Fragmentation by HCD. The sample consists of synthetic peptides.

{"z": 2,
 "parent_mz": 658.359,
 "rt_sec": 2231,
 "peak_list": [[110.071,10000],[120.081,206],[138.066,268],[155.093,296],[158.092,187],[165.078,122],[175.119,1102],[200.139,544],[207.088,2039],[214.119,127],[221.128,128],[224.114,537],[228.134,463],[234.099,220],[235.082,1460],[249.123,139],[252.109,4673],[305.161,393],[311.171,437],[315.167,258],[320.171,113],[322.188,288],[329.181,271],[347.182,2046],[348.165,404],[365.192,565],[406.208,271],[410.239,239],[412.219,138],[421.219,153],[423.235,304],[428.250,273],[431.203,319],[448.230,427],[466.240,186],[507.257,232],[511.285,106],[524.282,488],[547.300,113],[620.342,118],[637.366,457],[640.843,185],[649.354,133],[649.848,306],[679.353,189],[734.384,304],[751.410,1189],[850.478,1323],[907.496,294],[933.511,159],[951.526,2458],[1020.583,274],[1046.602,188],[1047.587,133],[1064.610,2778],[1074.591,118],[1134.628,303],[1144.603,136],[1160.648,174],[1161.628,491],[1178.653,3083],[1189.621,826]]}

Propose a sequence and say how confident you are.
HNLTVNLTTFR
Conf.: near certain
Alternative assignments: none

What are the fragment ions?
110.071 is imm H, 252.109 is b2, 1178.653 is y10, 1064.610 is y9, 951.526 is y8, 347.182 is b3-H2O, 235.082 is b2-NH3, 850.478 is y7, 751.410 is y6, 175.119 is y1, 365.192 is b3, 200.139 is internal NL-CO, 224.114 is a2, 1161.628 is y10-NH3, 524.282 is y4, 228.134 is internal NL, 637.366 is y5, 311.171 is internal NLT-H2O, 448.230 is b4-H2O, 348.165 is b3-NH3, 305.161 is y2-NH3, 649.848 is p-NH3²⁺, 734.384 is y6-NH3, 423.235 is y3, 322.188 is y2, 428.250 is internal NLTV, 406.208 is y3-NH3, 329.181 is internal NLT, 315.167 is internal TVN, 507.257 is y4-NH3, 234.099 is b2-H2O, 120.081 is imm F, 679.353 is b6, 1046.602 is y9-H2O, 158.092 is y1-NH3, 466.240 is b4, 1160.648 is y10-H2O, 933.511 is y8-H2O, 249.123 is internal TF, 1047.587 is y9-NH3, 649.354 is p-H2O²⁺, 221.128 is internal TF-CO, 214.119 is internal VN, 620.342 is y5-NH3, 547.300 is b5-H2O

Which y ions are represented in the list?
y1, y2, y3, y4, y5, y6, y7, y8, y9 and y10.

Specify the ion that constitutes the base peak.
The ion imm H gives the peak at m/z 110.071; it corresponds to the immonium ion of histidine.

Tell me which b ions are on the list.
b2, b3, b4 and b6.